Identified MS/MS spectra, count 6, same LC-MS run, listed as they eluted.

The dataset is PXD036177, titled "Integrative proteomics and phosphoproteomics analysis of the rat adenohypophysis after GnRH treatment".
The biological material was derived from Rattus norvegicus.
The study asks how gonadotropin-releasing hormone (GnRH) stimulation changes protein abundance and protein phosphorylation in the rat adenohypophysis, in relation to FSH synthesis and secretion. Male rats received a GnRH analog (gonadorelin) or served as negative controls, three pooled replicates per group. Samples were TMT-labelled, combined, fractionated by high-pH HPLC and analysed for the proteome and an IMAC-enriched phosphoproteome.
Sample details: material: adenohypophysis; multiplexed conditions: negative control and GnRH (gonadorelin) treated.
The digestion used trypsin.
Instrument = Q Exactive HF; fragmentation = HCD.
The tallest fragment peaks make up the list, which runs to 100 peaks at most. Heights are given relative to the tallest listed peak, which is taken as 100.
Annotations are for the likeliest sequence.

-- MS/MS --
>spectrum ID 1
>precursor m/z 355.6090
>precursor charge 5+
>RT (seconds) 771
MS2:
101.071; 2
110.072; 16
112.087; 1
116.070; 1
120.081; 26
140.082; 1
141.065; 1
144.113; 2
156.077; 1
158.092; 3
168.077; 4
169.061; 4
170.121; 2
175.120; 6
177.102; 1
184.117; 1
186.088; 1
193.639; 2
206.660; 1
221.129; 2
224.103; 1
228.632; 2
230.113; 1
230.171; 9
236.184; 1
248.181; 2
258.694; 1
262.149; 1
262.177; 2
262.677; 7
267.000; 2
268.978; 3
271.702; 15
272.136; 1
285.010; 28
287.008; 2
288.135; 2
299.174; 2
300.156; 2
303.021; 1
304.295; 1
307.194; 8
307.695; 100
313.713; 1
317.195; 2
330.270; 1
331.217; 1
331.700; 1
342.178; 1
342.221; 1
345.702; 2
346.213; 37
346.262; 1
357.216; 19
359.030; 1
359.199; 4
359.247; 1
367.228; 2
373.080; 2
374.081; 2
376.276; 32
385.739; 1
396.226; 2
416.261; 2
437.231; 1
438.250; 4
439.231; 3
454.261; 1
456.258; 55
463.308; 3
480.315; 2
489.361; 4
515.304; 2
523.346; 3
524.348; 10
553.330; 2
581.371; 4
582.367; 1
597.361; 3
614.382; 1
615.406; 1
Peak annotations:
376.276  y1
110.072  imm(H)
230.171  cleaved tag
489.361  y2
367.228  b1
553.330  b3
184.117  b1++
385.739  y5++
313.713  y3++
359.247  y1-NH3
437.231  b6-H2O++
454.261  b2
342.221  y4++
Matches: {"(tmt)-HSVHSNLSGHLK(tmt)": "fairly confident"}
Theoretical neutral mass: 1773.0051 Da
Precursor neutral mass: 1773.009 Da

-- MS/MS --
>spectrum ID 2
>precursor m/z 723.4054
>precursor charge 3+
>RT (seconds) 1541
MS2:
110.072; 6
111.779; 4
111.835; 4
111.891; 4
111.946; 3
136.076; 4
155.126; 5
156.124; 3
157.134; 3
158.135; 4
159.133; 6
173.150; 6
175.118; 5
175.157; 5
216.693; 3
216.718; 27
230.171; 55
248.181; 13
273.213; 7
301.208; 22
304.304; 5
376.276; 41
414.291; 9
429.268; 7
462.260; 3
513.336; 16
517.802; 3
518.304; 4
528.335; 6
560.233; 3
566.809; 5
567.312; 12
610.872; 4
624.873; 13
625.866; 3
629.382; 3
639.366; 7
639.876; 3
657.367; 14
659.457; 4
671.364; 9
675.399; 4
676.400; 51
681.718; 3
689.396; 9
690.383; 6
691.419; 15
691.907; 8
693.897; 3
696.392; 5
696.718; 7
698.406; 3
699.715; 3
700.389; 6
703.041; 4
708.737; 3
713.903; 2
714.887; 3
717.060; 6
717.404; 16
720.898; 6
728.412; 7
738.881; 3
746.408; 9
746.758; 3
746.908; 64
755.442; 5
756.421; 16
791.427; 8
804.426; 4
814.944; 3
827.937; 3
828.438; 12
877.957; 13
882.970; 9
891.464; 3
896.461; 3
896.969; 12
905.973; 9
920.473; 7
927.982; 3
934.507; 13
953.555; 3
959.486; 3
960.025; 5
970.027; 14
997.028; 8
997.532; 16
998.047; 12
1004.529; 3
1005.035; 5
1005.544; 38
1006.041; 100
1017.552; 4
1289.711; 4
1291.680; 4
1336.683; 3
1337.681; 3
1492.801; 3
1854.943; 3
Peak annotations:
746.908  b9++
230.171  cleaved tag
676.400  y3
376.276  y1
301.208  b1
513.336  y2
717.404  parent-H2O+++
756.421  y8++
877.957  y10++
624.873  b7++
934.507  y11++
896.969  b11++
828.438  b10++
414.291  b2
689.396  b8++
791.427  y4
728.412  b5
920.473  y5
639.366  y6++
273.213  a1
110.072  imm(H)
528.335  b3
720.898  y7++
136.076  imm(Y)
1492.801  b9
Matches: {"(tmt)-AINEAYK(tmt)EDYHK(tmt)": "confident"}
Theoretical neutral mass: 2167.1882 Da
Precursor neutral mass: 2167.194 Da

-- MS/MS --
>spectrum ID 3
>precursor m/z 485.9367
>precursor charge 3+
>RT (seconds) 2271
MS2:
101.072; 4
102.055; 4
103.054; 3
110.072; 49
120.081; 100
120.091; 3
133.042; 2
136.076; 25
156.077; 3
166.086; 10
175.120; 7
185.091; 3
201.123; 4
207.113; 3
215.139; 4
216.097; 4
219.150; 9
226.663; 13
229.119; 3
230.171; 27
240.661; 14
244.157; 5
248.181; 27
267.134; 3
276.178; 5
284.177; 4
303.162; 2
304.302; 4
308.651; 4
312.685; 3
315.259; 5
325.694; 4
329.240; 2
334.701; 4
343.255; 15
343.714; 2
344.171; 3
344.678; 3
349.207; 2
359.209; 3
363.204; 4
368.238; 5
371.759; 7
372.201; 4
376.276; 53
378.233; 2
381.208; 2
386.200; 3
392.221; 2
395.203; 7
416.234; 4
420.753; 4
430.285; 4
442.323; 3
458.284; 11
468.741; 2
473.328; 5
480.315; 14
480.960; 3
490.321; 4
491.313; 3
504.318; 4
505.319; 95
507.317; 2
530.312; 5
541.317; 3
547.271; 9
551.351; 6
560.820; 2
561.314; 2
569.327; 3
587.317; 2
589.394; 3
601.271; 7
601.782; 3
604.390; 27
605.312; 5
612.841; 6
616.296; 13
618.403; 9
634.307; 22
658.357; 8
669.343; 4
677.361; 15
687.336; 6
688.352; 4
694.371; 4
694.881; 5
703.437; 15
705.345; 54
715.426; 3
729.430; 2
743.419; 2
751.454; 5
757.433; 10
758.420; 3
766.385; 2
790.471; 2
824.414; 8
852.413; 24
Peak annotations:
120.081  imm(F)
505.319  y2
705.345  b5
376.276  y1
604.390  y3
230.171  cleaved tag
852.413  b6
634.307  b4
616.296  b4-H2O
547.271  b3
824.414  a6
687.336  b5-H2O
751.454  y4
244.157  y2-H2O++
416.234  b2
102.055  imm(E)
201.123  internal VE-CO
229.119  internal VE
359.209  b1
Matches: {"(tmt)-EGMSAFVEK(tmt)": "confident"}
Theoretical neutral mass: 1454.7845 Da
Source protein: Enoyl-CoA hydratase, mitochondrial (Echs1, P14604)
Precursor neutral mass: 1454.788 Da

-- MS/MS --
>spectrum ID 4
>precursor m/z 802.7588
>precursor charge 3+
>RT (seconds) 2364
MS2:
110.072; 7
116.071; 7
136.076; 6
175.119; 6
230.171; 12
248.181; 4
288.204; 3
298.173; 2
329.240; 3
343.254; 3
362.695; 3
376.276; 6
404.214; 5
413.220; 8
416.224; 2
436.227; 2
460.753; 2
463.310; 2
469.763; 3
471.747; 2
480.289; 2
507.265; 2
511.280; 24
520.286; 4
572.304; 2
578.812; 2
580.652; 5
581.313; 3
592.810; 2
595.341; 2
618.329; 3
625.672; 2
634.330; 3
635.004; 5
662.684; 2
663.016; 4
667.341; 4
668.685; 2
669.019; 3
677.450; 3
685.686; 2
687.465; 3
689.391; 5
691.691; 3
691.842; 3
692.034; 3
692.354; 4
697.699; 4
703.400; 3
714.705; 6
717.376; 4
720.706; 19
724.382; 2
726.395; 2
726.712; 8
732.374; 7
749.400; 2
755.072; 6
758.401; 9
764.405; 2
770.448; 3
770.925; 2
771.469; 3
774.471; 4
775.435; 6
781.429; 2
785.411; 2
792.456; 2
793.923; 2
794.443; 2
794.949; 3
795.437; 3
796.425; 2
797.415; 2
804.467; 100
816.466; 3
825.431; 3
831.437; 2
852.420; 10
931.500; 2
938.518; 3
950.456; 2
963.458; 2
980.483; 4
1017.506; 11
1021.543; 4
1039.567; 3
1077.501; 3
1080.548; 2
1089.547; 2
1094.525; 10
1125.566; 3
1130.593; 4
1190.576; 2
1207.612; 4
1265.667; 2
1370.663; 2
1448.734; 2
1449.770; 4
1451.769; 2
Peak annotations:
230.171  cleaved tag
1017.506  b8
110.072  imm(H)
732.374  b5
116.071  y1
136.076  imm(Y)
1130.593  b9
691.842  b11++
329.240  b1
618.329  b4
634.330  b10++
1080.548  b16-H2O++
298.173  y3-H2O
831.437  b6
Matches: {"(tmt)-VSSDNVADLHDK(tmt)YTSSIP": "fairly confident"}
Theoretical neutral mass: 2405.2480 Da
Source protein: Proteasome subunit beta type-5 (Psmb5, P28075)
Precursor neutral mass: 2405.255 Da

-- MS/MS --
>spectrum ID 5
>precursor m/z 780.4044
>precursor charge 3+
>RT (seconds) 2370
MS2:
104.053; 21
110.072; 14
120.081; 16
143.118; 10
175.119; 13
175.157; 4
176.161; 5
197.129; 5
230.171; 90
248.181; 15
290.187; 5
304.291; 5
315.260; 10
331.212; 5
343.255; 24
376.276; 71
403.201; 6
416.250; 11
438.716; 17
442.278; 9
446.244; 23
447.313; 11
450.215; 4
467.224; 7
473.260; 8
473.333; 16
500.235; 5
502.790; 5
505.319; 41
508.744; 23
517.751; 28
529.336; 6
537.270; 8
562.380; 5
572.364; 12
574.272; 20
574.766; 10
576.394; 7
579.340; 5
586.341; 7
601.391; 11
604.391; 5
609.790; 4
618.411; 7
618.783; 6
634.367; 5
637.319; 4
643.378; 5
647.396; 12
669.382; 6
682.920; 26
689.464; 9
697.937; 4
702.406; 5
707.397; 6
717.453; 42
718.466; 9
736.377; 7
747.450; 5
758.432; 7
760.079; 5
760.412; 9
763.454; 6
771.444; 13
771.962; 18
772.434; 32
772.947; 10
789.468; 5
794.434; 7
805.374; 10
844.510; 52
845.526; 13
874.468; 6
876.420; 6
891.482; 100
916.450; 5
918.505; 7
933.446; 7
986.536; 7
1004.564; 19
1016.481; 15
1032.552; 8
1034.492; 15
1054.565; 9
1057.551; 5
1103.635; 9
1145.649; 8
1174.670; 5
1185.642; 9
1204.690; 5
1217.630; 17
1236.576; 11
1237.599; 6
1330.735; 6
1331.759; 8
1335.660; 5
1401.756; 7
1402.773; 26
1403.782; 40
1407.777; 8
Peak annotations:
891.482  y9
230.171  cleaved tag
446.244  y9++
104.053  imm(M)
1004.564  y10
120.081  imm(F)
1034.492  b8
1016.481  b8-H2O
110.072  imm(H)
175.119  y1
1236.576  b10
1103.635  y11
442.278  y4
537.270  b2
933.446  b7
794.434  y8
707.397  y7
876.420  b6
403.201  internal TMAV
1174.670  y12
502.790  y10++
579.340  y5
Matches: {"(tmt)-FC(cam)PGNAGTMAVLPSGAHPVAR": "confident"}
Theoretical neutral mass: 2338.1877 Da
Source protein: L antigen family member 3 (Lage3, A6KRQ5)
Precursor neutral mass: 2338.191 Da
Probable second peptide in the scan: (tmt)-WLNENAVEK(tmt)/2 at m/z 780.94, with y1 376.276, y2 505.319, b2 529.336, y3 604.391, b3 643.378, y5 789.468, y6 918.505, y7 1032.552

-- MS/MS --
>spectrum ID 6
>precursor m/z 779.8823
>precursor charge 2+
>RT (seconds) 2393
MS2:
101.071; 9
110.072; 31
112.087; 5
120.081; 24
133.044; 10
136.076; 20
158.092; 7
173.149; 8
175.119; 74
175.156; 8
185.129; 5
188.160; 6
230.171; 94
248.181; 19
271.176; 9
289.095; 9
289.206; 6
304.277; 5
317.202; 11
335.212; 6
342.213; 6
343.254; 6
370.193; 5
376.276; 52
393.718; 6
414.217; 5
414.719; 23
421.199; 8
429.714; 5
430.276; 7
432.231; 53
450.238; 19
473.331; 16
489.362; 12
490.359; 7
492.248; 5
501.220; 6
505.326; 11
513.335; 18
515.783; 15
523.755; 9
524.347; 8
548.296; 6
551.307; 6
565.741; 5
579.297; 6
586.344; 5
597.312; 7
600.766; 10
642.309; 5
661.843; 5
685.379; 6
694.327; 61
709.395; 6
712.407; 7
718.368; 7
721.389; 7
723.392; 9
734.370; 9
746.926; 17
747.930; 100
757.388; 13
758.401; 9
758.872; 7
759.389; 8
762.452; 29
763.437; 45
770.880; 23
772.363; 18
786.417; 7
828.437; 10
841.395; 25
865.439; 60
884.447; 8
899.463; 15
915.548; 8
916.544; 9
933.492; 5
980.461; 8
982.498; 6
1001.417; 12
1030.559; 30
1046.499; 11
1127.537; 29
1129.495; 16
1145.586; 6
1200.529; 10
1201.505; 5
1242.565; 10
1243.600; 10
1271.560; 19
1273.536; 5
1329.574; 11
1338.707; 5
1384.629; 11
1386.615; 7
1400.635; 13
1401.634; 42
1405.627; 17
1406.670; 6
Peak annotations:
230.171  cleaved tag
175.119  y1
694.327  b4
865.439  y7
432.231  b2
1127.537  y9
841.395  b5
120.081  imm(F)
770.880  parent-H2O++
1271.560  b9
1129.495  b7
1001.417  b6
1384.629  b10
317.202  b1
1242.565  y10
133.044  imm(C(cam))
1200.529  b8
271.176  y2-NH3
101.071  imm(Q)
980.461  y8
430.276  y4
158.092  y1-NH3
718.368  y6
551.307  a3
289.206  a1
579.297  b3
342.213  y3-NH3
112.087  imm(R-NH3)
414.217  b2-H2O
Matches: {"(tmt)-SDFDFC(cam)QAAIR": "confident"}
Theoretical neutral mass: 1557.7449 Da
Source protein: Threonine synthase-like 1 (Thnsl1, E9PTK4)
Precursor neutral mass: 1557.750 Da